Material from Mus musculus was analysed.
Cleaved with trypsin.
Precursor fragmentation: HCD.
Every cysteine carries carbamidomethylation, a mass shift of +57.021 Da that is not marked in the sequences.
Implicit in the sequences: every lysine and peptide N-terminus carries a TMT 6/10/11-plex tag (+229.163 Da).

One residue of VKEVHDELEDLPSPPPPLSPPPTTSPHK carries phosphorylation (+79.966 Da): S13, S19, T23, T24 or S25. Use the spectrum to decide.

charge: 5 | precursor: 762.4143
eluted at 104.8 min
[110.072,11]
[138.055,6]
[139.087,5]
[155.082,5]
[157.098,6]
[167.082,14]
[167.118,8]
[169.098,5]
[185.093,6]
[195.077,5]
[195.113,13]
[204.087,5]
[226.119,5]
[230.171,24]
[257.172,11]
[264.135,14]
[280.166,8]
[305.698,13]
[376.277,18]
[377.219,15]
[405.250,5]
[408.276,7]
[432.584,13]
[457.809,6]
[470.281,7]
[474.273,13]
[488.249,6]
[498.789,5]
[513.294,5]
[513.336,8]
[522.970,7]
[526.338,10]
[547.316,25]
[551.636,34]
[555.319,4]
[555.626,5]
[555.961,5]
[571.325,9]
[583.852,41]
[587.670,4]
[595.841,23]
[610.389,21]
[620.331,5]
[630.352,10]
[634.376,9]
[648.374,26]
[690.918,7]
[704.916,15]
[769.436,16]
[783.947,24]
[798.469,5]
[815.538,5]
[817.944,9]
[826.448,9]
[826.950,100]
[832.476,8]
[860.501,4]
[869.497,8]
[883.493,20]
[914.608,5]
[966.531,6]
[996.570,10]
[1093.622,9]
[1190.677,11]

For y8²⁺ at 547.316, y9²⁺ at 595.841 and y9 at 1190.677, S19 gives a match and placement on T23 gives none. The evidence from y8²⁺ at 547.316, y9²⁺ at 595.841 and y9 at 1190.677 fits S19 and not T24. y13³⁺ at 555.626 and y15³⁺ at 620.331 can be matched with the modification on S19, but not with it on S13. The peptide is VKEVHDELEDLPSPPPPLS(+79.97)PPPTTSPHK, with the modification on S19.

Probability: 0.95
Peaks accounted for:
y1 376.28
y2 513.34
y2²⁺ 257.17
y3 610.39
y3²⁺ 305.70
y5 798.47
y7 996.57
y7²⁺ 498.79
y8 1093.62
y8²⁺ 547.32
y9 1190.68
y9²⁺ 595.84
y13³⁺ 555.63
y15³⁺ 620.33
b3 815.54
b3²⁺ 408.28
b4 914.61
b4²⁺ 457.81
b5²⁺ 526.34
b6²⁺ 583.85
b7²⁺ 648.37
b7³⁺ 432.58
b8²⁺ 704.92
b8³⁺ 470.28
b9²⁺ 769.44
b9³⁺ 513.29
b10²⁺ 826.95
b10³⁺ 551.64
b11²⁺ 883.49
y10-H3PO4²⁺ 630.35
y13-H3PO4²⁺ 783.95
y14-H3PO4²⁺ 832.48
b10-H2O²⁺ 817.94
b13-H2O²⁺ 966.53
internal-PS-CO 157.10
internal-PS-H2O 167.08
internal-PP-CO 167.12
internal-PS 185.09
internal-PP 195.11
internal-PPPL 405.25
imm(H) 110.07
intact tag 230.17
y13³⁺+i 555.96